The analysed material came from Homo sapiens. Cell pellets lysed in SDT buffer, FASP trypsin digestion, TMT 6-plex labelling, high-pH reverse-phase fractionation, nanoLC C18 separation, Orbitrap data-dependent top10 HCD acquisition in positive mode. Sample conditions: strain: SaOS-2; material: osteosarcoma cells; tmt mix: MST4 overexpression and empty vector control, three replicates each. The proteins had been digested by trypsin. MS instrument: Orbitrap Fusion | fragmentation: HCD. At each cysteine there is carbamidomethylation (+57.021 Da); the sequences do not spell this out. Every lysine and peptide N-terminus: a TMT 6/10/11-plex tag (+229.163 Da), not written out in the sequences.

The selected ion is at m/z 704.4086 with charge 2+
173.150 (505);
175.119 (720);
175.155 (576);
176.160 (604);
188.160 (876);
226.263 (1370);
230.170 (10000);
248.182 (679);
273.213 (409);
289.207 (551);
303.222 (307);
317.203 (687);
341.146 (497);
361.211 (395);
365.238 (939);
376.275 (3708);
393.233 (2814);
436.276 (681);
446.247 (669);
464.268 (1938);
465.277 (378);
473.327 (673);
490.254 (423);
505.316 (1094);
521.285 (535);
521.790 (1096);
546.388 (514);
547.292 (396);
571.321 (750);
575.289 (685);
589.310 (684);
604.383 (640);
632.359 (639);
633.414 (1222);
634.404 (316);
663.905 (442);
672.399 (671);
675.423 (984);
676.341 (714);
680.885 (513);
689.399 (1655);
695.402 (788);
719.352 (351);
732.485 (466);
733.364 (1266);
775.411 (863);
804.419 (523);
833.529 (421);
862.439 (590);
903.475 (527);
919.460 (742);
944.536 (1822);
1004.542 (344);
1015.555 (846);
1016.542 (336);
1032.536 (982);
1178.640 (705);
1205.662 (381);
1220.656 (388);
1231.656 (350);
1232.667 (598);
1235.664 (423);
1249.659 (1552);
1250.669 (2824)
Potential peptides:
1. SEETVSGLK (0.99)
Modified residues: only the fixed ones
Molecular formula: C55[13C]8H108N12[15N]2O21
Calculated monoisotopic mass: 1406.8023 Da
Share of listed intensity explained: 39%
Cleavages seen: 8 of 8
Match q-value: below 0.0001
Protein match: Cleavage and polyadenylation specificity factor subunit 1 (CPSF1, Q10570)
Protein positions: 1110-1118
Taxon: Homo sapiens
Peak identities: 230.17 cleaved tag, 289.21 a1, 317.20 b1, 376.28 y1, 446.25 b2, 546.39 y3, 547.29 a3, 575.29 b3, 633.41 y4, 676.34 b4, 695.40 p-H2O++, 732.49 y5, 775.41 b5, 833.53 y6, 862.44 b6, 919.46 b7, 1032.54 b8